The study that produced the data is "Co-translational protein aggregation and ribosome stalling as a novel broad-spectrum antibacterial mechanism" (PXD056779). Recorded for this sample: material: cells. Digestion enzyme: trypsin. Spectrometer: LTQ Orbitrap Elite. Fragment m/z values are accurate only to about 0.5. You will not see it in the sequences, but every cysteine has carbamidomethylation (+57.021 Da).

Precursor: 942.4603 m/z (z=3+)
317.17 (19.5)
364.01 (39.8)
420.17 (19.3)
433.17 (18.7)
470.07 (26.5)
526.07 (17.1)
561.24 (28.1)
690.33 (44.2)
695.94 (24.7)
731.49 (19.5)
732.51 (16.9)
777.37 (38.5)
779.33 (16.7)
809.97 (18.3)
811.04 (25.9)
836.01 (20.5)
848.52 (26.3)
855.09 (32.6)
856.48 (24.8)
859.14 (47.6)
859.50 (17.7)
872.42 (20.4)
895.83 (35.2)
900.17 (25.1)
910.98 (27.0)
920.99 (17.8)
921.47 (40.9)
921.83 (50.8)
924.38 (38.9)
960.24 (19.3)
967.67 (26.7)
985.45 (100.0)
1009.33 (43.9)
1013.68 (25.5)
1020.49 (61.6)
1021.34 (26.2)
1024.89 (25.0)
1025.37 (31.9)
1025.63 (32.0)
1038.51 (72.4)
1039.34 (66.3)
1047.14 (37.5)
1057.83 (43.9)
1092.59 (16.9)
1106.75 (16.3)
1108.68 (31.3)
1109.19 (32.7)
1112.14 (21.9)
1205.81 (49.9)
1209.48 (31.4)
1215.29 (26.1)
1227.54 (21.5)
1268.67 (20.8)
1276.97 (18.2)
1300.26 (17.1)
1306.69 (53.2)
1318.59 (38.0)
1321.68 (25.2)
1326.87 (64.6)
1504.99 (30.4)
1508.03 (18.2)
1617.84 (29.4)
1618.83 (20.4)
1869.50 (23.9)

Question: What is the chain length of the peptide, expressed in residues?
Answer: It contains 27 residues.

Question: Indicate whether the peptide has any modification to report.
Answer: No, nothing to report.

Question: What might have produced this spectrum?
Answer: EVPAFAADAIGYLDAIVANFSEEDAAR
Estimated probability: 0.99
Other candidates: none in contention

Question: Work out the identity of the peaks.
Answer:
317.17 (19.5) y3
364.01 (39.8) n/a
420.17 (19.3) n/a
433.17 (18.7) n/a
470.07 (26.5) n/a
526.07 (17.1) n/a
561.24 (28.1) y5
690.33 (44.2) y6
695.94 (24.7) n/a
731.49 (19.5) n/a
732.51 (16.9) n/a
777.37 (38.5) y7
779.33 (16.7) n/a
809.97 (18.3) n/a
811.04 (25.9) y15 2+
836.01 (20.5) n/a
848.52 (26.3) n/a
855.09 (32.6) n/a
856.48 (24.8) n/a
859.14 (47.6) b17 2+
859.50 (17.7) n/a
872.42 (20.4) b9
895.83 (35.2) n/a
900.17 (25.1) n/a
910.98 (27.0) n/a
920.99 (17.8) y17 2+
921.47 (40.9) n/a
921.83 (50.8) n/a
924.38 (38.9) y8
960.24 (19.3) n/a
967.67 (26.7) n/a
985.45 (100.0) b10
1009.33 (43.9) n/a
1013.68 (25.5) n/a
1020.49 (61.6) n/a
1021.34 (26.2) n/a
1024.89 (25.0) n/a
1025.37 (31.9) b20 2+
1025.63 (32.0) n/a
1038.51 (72.4) y9
1039.34 (66.3) n/a
1047.14 (37.5) n/a
1057.83 (43.9) n/a
1092.59 (16.9) y10-NH3
1106.75 (16.3) n/a
1108.68 (31.3) n/a
1109.19 (32.7) y10
1112.14 (21.9) n/a
1205.81 (49.9) b12
1209.48 (31.4) n/a
1215.29 (26.1) y23 2+
1227.54 (21.5) n/a
1268.67 (20.8) n/a
1276.97 (18.2) n/a
1300.26 (17.1) n/a
1306.69 (53.2) n/a
1318.59 (38.0) b13
1321.68 (25.2) y12
1326.87 (64.6) n/a
1504.99 (30.4) n/a
1508.03 (18.2) n/a
1617.84 (29.4) b16
1618.83 (20.4) b16 13C
1869.50 (23.9) n/a

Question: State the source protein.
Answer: Adenylosuccinate lyase (purB, A0A9Q6Z879), residues 55 to 81.

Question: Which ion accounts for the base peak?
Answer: The ion b10 gives the peak at m/z 985.45; it corresponds to the first 10 residues (EVPAFAADAI), charge 1+.